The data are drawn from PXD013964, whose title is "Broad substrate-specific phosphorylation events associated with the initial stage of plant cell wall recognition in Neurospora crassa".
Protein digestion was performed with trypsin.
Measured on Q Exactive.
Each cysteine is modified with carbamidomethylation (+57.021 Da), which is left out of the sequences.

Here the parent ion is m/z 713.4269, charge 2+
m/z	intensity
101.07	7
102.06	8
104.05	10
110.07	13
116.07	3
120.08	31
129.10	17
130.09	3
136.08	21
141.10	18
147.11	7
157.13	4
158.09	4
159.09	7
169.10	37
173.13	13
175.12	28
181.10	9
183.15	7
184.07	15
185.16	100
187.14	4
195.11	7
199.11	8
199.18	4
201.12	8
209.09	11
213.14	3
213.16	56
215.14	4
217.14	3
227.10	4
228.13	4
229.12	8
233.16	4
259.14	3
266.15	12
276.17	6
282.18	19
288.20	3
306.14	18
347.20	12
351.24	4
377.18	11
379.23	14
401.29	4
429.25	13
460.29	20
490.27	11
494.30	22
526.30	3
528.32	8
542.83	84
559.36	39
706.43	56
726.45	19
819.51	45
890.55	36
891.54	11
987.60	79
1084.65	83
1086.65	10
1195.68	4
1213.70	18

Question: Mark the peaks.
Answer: a2+ 185.16; y10++ 542.83; y10+ 1084.65; y9+ 987.60; y6+ 706.43; b2+ 213.16; y7+ 819.51; y5+ 559.36; internal-PA 169.10; y8+ 890.55; Imm-F 120.08; y1+ 175.12; y9++ 494.30; y4+ 460.29; internal-PAL 282.18; internal-PA-CO 141.10; y11+ 1213.70; internal-PPAL 379.23; internal-PALF 429.25; internal-PPA 266.15; y3+ 347.20; internal-EP-H2O 209.09; internal-VE 229.12; internal-VE-CO 201.12; internal-EP-CO 199.11; Imm-E 102.06; internal-PALFV 528.32; internal-PP 195.11; y2+ 276.17; internal-EP 227.10; y1-NH3+ 158.09; y11-H2O+ 1195.68; internal-PPALF 526.30; y2-NH3+ 259.14

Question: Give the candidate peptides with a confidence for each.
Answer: IVEPPALFVLATR
Confidence in the match: 99%
Competing matches: n/a

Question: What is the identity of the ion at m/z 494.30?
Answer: m/z 494.30 represents y9++, namely the last 9 residues (PALFVLATR), charge 2+.

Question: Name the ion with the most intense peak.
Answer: The signal at m/z 185.16 is annotated a2+: the first 2 residues (IV), charge 1+, minus CO.